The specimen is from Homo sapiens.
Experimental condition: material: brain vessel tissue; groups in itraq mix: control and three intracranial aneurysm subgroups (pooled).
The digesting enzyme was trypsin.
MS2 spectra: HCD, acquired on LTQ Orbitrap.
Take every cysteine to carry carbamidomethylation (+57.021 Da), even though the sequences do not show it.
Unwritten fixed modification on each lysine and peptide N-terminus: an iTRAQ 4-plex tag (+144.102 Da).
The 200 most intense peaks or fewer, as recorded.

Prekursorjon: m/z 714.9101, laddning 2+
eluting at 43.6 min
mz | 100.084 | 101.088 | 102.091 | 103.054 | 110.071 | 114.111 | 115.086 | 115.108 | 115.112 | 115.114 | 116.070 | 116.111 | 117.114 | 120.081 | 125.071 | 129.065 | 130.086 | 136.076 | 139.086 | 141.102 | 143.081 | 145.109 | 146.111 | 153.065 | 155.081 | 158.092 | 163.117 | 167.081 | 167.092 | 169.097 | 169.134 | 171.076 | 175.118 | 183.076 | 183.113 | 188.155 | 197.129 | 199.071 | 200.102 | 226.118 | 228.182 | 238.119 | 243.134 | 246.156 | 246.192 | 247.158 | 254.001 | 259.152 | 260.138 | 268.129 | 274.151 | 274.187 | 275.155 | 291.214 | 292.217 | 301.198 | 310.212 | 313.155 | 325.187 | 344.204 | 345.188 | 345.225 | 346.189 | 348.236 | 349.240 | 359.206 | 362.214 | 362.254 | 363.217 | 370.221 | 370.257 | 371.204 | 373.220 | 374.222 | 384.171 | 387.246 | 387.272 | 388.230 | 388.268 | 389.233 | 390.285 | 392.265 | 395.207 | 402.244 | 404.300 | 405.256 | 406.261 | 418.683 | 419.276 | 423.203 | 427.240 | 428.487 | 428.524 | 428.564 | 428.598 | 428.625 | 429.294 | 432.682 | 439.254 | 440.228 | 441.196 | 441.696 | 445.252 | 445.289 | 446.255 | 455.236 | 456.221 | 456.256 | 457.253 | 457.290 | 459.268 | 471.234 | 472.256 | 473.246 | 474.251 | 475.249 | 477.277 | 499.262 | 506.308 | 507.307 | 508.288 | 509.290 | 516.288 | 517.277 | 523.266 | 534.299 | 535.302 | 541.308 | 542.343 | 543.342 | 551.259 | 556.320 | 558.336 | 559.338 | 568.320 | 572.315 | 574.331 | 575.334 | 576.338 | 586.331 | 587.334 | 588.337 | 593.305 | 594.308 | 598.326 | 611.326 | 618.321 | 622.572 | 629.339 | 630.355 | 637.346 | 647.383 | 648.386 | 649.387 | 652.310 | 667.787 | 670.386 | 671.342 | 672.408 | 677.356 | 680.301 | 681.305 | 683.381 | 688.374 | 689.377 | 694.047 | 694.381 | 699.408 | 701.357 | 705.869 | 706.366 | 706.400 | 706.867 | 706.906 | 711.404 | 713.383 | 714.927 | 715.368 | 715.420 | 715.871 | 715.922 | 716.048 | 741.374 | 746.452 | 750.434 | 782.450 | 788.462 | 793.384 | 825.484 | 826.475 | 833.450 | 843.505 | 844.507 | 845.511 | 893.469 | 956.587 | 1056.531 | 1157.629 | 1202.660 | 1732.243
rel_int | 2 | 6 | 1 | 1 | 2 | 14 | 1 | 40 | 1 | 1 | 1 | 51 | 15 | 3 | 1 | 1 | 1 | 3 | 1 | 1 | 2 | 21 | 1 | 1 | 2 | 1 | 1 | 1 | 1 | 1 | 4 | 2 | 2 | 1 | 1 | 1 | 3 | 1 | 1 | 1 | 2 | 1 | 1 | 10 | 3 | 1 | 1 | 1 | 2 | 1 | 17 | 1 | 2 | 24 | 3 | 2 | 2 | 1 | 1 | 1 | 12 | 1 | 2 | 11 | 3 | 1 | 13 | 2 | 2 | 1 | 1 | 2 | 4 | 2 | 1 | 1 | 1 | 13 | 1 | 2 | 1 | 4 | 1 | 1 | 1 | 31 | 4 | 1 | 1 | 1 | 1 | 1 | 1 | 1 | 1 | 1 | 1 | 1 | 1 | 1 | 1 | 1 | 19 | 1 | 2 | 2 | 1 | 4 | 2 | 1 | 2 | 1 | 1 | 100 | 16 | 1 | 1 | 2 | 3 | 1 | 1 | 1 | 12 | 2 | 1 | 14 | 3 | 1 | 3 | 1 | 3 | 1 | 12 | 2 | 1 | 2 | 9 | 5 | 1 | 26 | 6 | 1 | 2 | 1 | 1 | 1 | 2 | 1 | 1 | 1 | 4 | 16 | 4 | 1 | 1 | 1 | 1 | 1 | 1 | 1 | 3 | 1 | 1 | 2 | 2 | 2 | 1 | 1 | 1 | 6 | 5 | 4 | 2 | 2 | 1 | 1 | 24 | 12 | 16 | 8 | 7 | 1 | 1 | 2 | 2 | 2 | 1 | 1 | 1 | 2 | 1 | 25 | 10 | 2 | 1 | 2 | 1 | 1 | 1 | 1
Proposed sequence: EAQLPVIENK
Est. probability: 90%
Mods: only the fixed ones
Chemical formula: C58[13C]6H109N15[15N]2O19
Monoisotopic mass: 1427.8228 Da
Precursor error: -12.0 ppm
Backbone bonds with an ion: 9 of 9
Taxon: Homo sapiens
Stretches of unproven order: none
Ion assignments:
473.246,b3
116.111,reporter
115.108,reporter
405.256,y2
586.331,b4
843.505,y6
291.214,y1
145.109,tag ion
445.252,a3
274.151,b1
647.383,y4
474.251,b3 13C
117.114,reporter
114.111,reporter
534.299,y3
388.230,y2-NH3
516.288,y3-H2O
345.188,b2
558.336,a4
844.507,y6 13C
246.156,a1
587.334,b4 13C
706.400,precursor-NH3²⁺
648.386,y4 13C
406.261,y2 13C
169.134,int PV-CO
197.129,int PV
535.302,y3 13C
292.217,y1 13C
559.338,a4 13C
782.450,b6
446.255,a3 13C
746.452,y5
826.475,y6-NH3
706.906,precursor-NH3²⁺ 13C
956.587,y7
389.233,y2-NH3 13C
455.236,b3-H2O
346.189,b2 13C
517.277,y3-NH3
845.511,y6 13C2
275.155,b1 13C
310.212,int LPV
568.320,b4-H2O
115.114,reporter
115.112,reporter
588.337,b4 13C2
439.254,int PVIE
649.387,y4 13C2
630.355,y4-NH3
243.134,int IE
683.381,b5
274.187,y1-NH3
200.102,int AQ
247.158,a1 13C
456.221,b3-NH3
146.111,tag ion 13C
387.246,y2-H2O